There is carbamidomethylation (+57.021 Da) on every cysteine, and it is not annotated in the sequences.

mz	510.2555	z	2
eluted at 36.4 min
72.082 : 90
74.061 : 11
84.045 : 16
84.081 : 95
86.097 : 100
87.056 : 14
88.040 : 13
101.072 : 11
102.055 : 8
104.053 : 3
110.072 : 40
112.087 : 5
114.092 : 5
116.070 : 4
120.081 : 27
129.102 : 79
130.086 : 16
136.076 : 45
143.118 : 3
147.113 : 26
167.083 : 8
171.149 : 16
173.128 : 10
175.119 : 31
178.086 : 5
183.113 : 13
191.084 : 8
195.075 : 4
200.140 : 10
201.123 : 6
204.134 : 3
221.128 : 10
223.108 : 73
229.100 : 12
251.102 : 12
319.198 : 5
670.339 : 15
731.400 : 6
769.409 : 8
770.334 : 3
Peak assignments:
| m/z | ion |
|---|---|
| 147.113 | y1 |
| 319.198 | y3 |
| 670.339 | y6 |
| 769.409 | y7 |
| 251.102 | b2 |
| 129.102 | y1-H2O |
| 130.086 | y1-NH3 |
| 200.140 | y2-H2O |
| 201.123 | y2-NH3 |
| 223.108 | a2 |
| 72.082 | Imm-V |
| 74.061 | Imm-T |
| 84.081 | Imm-K-NH3 |
| 136.076 | Imm-Y |
Peptide: SYVTSYTAK
Est. probability: 98%
Alternatives: none
Modified residues: none
Monoisotopic mass: 1018.4971 Da
Error: -0.7 ppm
Explained intensity: 56%
Bonds covered: 4 of 8
Measured neutral mass: 1018.496 Da

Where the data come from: Sample origin: Arabidopsis thaliana. Sample conditions: strain: Col-0; material: roots; treatment: naphthyl acetic acid; dose: 5 µM; time: 3 days after treatment (17 days growth); medium: 0.3x Murashige and Skoog, 1% sucrose, liquid; extract: anti-GFP co-immunoprecipitation of crosslinked microsomes. The peptides come from proteins digested with trypsin. Acquired on Q Exactive.